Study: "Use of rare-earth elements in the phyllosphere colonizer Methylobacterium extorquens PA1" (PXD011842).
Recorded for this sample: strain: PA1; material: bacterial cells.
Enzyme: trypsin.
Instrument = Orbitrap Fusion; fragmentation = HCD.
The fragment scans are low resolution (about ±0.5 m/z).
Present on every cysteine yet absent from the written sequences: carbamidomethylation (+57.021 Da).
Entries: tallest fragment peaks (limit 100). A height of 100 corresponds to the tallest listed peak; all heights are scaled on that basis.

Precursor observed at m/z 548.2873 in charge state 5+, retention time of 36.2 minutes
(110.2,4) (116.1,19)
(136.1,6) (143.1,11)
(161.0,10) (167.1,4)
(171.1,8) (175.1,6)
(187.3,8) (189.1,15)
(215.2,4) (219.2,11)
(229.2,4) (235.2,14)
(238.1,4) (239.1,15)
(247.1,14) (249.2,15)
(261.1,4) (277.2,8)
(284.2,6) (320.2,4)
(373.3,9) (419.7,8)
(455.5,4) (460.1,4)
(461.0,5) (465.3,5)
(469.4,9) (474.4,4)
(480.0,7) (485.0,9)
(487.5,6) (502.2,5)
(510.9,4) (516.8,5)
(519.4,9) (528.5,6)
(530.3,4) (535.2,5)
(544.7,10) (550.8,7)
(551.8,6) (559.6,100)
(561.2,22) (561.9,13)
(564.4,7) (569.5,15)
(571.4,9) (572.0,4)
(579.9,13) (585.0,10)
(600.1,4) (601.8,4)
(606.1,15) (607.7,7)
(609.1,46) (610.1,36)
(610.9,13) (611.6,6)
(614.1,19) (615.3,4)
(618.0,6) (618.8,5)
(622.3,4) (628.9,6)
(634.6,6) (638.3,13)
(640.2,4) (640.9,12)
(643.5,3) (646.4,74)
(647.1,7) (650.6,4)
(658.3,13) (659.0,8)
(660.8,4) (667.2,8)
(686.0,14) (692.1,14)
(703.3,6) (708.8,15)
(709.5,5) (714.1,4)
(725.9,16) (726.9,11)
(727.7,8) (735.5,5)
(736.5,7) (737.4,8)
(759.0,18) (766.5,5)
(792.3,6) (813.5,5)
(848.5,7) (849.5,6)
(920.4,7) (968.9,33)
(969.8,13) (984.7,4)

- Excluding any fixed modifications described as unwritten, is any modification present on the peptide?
  No, nothing to report.

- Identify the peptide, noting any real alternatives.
  STLYVTHPSAVEHVVPTGHPERPAR 0.99

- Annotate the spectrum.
  175.1	y1
559.6	y10^2
609.1	y11^2
658.3	y12^2
561.2	y15^3
585.0	y16^3
968.9	y18^2
646.4	y18^3
189.1	b2
465.3	b4
564.4	b5
171.1	b2-H2O
284.2	b3-H2O
161.0	a2
136.1	imm(Y)

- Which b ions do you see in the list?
  b2, b4 and b5.

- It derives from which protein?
  Histone deacetylase family protein (KEC54_16650, A0AAX3WQU1), residues 2 to 26 (not unique: other genes encoding it, 1).